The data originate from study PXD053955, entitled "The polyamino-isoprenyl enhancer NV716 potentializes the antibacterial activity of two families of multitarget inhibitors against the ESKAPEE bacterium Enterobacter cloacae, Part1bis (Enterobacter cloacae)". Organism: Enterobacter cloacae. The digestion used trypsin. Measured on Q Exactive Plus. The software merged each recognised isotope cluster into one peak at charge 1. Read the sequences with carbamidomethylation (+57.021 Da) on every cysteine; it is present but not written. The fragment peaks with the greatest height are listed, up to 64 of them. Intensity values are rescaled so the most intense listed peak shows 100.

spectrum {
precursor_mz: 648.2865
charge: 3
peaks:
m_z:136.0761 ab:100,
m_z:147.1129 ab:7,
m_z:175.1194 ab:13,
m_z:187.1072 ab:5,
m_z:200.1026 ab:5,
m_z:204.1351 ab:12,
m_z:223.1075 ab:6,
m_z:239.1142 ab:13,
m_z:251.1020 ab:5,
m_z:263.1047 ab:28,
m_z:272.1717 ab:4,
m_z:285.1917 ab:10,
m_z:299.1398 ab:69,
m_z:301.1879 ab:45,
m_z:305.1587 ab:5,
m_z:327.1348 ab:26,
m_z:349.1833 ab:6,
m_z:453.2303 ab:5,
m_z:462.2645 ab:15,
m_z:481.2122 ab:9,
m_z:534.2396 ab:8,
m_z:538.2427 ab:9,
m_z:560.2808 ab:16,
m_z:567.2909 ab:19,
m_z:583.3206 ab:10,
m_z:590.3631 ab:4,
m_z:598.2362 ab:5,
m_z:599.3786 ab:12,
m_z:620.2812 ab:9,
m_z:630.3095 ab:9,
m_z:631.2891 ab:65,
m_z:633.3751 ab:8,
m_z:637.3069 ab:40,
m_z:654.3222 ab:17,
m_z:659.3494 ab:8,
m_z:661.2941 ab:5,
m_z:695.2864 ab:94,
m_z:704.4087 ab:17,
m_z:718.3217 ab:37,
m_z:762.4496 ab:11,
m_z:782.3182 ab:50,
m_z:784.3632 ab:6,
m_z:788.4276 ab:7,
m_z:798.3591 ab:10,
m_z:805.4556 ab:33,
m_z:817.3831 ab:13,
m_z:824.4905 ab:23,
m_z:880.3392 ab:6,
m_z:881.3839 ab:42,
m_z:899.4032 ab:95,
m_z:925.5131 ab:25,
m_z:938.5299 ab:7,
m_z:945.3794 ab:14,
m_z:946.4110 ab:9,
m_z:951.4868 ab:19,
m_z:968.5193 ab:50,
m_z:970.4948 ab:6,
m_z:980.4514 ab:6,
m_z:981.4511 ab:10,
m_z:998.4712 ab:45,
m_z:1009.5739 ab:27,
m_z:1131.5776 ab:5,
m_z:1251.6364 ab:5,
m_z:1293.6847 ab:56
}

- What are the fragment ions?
  136.0761: Y immonium
899.4032: b8
695.2864: y5
631.2891: y5-CH4SO
782.3182: y6
998.4712: b9
881.3839: b8-H2O
637.3069: b6
718.3217: y6-CH4SO
263.1047: int FD
945.3794: y7
239.1142: b2
175.1194: y1
981.4511: b9-NH3
481.2122: b4
538.2427: b5
620.2812: b6-NH3
980.4514: b9-H2O
223.1075: int YS-CO
251.1020: int YS
598.2362: y4

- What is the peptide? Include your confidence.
  THNQGVFDVYSPEM[Oxidation]M[Oxidation]R [secure]